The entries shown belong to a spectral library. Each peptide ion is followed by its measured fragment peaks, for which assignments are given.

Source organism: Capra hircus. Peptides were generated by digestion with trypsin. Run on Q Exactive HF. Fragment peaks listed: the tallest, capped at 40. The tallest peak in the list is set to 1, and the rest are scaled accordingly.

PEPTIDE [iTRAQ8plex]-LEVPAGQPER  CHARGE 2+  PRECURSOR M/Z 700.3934
141.093 ... 0.07
141.103 ... 0.08 <internal PA-CO>
145.100 ... 0.11
147.109 ... 0.15
169.097 ... 0.08 <internal PA>
171.077 ... 0.08
175.119 ... 0.41 <y1>
201.182 ... 0.29
203.184 ... 0.17
205.190 ... 0.08
219.192 ... 0.11
226.120 ... 0.09 <internal QP>
227.103 ... 0.10 <internal PE>
243.145 ... 0.11
304.224 ... 0.09
305.208 ... 0.12
318.145 ... 0.12
354.177 ... 0.27 <internal PAGQ>
384.188 ... 0.41 <y3-NH3>
387.203 ... 0.08
401.214 ... 0.18 <y3>
415.198 ... 0.08
418.293 ... 0.37 <b1>
519.338 ... 0.11 <a2>
547.335 ... 0.53 <b2>
586.300 ... 0.09 <y5>
618.410 ... 0.07 <a3>
646.403 ... 0.22 <b3>
657.334 ... 0.07 <y6>
672.338 ... 0.08
737.357 ... 0.17 <y7-NH3>
754.384 ... 0.81 <y7>
853.453 ... 0.41 <y8>
964.491 ... 0.09 <y9-H2O>
982.497 ... 0.42 <y9>
1095.579 ... 1.00
1181.595 ... 0.13
1253.672 ... 0.12
1257.681 ... 0.13
1259.693 ... 0.08
Conf.: 99%